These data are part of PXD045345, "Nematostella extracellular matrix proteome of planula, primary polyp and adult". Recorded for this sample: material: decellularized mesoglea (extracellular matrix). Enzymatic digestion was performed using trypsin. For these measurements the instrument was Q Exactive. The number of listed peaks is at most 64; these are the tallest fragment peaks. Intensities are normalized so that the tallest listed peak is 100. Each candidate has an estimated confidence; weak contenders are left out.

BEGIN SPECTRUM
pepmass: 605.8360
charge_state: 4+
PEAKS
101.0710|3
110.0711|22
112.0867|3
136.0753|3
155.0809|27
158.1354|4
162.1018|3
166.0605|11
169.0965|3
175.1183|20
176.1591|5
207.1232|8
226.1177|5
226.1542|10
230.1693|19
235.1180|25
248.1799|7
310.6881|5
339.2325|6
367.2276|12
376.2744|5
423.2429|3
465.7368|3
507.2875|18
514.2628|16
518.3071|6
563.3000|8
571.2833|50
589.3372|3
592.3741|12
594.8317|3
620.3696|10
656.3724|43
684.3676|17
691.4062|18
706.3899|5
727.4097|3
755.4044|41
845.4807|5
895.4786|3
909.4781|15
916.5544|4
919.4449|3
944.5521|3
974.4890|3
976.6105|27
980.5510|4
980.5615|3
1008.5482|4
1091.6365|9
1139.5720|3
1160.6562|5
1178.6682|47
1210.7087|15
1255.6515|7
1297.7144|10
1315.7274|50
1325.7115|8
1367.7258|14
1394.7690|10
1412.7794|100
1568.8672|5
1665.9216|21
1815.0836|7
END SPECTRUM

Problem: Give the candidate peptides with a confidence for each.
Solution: [TMT6plex]-HM[Oxidation]GLAPGVPHSDTK[TMT6plex]PFVR, high, 99%

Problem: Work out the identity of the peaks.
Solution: immonium H at 110.07, immonium R-17 at 112.09, internal PG at 155.08, internal AP at 169.10, y1 at 175.12, internal PH-28 at 207.12, internal APG at 226.12, tag ion at 230.17, internal PH at 235.12, a1 at 339.23, b1 at 367.23, b3-64 at 507.29, b2 at 514.26, y4 at 518.31, b3 at 571.28, b4-64 at 620.37, a4 at 656.37, b4 at 684.37, b5-64 at 691.41, a5 at 727.41, b5 at 755.40, b7-64 at 845.48, internal PHSDTK[TMT6plex] at 895.48, b7 at 909.48, b8-64 at 944.55, y6 at 976.61, a8 at 980.55, b8 at 1008.55, y7 at 1091.64, y8-18 at 1160.66, y8 at 1178.67, y9-18 at 1297.71, y9 at 1315.73, y10-18 at 1394.77, y10 at 1412.78, y12 at 1568.87, y13 at 1665.92

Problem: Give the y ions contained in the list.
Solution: y1, y4, y6, y7, y8, y9, y10, y12 and y13.

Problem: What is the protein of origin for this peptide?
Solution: Large ribosomal subunit protein uL15/eL18 domain-containing protein (NEMVEDRAFT_v1g236404, A7RJH9), residues 151 to 168.

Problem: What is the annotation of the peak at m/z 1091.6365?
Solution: The signal at m/z 1091.6365 is annotated y7: the last 7 residues (DTKPFVR), charge 1+.